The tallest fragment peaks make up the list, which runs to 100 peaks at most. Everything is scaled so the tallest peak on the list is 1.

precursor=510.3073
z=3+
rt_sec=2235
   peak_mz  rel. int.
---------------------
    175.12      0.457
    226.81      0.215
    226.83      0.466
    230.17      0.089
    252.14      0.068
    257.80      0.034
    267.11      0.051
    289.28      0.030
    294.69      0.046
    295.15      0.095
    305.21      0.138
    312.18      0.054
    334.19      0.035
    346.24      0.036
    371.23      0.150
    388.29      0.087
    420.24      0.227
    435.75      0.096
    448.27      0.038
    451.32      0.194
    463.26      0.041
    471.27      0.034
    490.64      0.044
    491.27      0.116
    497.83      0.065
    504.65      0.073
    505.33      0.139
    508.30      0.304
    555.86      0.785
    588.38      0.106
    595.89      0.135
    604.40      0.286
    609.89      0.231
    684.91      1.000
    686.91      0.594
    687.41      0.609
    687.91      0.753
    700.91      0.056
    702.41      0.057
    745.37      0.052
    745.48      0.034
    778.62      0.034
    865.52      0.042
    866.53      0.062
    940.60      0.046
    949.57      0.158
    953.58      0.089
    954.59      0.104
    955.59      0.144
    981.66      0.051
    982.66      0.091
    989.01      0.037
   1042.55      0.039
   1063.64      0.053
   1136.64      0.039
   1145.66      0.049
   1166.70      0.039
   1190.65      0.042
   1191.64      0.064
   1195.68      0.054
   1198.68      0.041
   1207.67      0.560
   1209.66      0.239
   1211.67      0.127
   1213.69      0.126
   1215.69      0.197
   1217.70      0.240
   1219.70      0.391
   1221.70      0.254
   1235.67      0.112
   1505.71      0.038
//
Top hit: [TMTpro]-SLVHEAHK[TMTpro]
Confidence in the match: 90%
Elemental formula: C56[13C]14H115N15[15N]4O18
Monoisotopic mass: 1527.9019 Da
Mass error: -1.2 ppm
Observed mass: 1527.900 Da
Residues the ladder does not order: S1-L2
Annotated peaks: 451.32: y1; 588.38: y2; 294.69: y2++; 463.26: y5++; 505.33: b2; 604.40: b3; 371.23: b4++; 435.75: b5++; 471.27: b6++; 305.21: cleaved tag

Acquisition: Enzymatic digestion was performed using trypsin. The mass spectrometer was Orbitrap Fusion Lumos.